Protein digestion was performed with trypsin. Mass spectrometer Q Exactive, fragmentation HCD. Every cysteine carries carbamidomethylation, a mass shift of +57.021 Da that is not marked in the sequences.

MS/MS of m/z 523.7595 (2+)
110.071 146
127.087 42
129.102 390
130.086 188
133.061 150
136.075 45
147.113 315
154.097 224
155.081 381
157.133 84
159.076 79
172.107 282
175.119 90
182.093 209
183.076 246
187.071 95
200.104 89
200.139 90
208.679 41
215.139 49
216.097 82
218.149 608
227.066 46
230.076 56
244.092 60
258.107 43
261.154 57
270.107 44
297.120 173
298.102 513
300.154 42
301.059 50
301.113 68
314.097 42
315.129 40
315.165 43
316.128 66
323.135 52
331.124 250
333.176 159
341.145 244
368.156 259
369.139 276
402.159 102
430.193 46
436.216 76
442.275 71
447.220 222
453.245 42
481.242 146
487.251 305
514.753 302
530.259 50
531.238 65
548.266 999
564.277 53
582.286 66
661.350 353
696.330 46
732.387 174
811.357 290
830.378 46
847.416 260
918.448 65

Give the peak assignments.
129.102,y1-H2O
130.086,y1-NH3
147.113,y1
159.076,int. AD-CO
172.107,a2
182.093,b2-H2O
183.076,b2-NH3
187.071,int. AD
200.104,b2
200.139,y2-H2O
215.139,int. IT
216.097,int. TN
218.149,y2
230.076,int. ND
258.107,int. ADA
297.120,b3-H2O
298.102,b3-NH3
300.154,int. DAI
301.113,int. NDA
315.129,b3
315.165,y3-H2O
331.124,int. TND
333.176,y3
368.156,b4-H2O
369.139,b4-NH3
402.159,int. TNDA
430.193,y4-NH3
447.220,y4
481.242,b5-H2O
514.753,parent-H2O²⁺
530.259,y5-H2O
531.238,y5-NH3
548.266,y5
582.286,b6-H2O
661.350,y6
696.330,b7-H2O
732.387,y7
811.357,b8-H2O
847.416,y8
918.448,y9

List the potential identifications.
{"QADAITNDAK": "confident"}

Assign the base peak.
The ion observed at m/z 548.266 is y5. It represents the last 5 residues (TNDAK), charge 1+.

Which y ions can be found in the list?
y1, y2, y3, y4, y5, y6, y7, y8 and y9.